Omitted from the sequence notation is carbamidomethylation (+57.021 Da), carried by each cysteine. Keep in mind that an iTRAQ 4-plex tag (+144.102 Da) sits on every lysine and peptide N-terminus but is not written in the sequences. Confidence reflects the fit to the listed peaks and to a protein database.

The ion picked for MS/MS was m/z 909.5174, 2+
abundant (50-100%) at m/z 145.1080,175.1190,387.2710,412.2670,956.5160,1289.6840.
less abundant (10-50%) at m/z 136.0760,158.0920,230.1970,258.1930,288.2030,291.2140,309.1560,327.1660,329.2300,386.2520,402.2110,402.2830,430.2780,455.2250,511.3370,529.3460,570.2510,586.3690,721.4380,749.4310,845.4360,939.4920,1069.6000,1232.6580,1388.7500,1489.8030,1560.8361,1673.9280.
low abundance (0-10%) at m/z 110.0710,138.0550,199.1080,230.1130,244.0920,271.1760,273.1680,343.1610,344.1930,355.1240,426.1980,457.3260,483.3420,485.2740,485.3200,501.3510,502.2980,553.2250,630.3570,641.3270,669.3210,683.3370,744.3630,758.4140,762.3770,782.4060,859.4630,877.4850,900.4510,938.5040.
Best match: IATVGYLPTQQDVLR 99%
Modified residues: only the fixed ones
Formula: C79[13C]3H136N21[15N]O24
Theoretical neutral mass: 1817.0169 Da
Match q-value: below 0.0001
Explained peaks:
ion	m/z
y1 +R	175.12
y2 +L	288.20
y3 +V	387.27
y4 +D	502.30
y5 +Q	630.36
y6 +Q	758.41
y7 +T	859.46
y8 +P	956.52
y9 +L	1069.60
y10 +Y	1232.66
y11 +G	1289.68
y12 +V	1388.75
y13 +T	1489.80
y14 +A	1560.84
b1 +I	258.19
b2 +A	329.23
b3 +T	430.28
b4 +V	529.35
b5 +G	586.37
b6 +Y	749.43
y1-NH3	158.09
y2-NH3	271.18
y4-NH3	485.27
y8-H2O	938.50
y8-NH3	939.49
b3-H2O	412.27
b4-H2O	511.34
a1	230.20
a3	402.28
a4	501.35
a6	721.44
int PT	199.11
int TQ	230.11
int QD	244.09
int PTQ-H2O	309.16
int PTQ	327.17
int QDV	343.16
int PTQQ	455.23
int PTQQD	570.25
int PTQQDV	669.32
Y immonium	136.08
whole tag	145.11

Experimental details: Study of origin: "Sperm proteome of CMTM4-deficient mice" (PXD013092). organism=Mus musculus. Sample details: material: sperm; itraq mix: Cmtm4 knockout and wild type. The protease here was trypsin. Instrument: Q Exactive.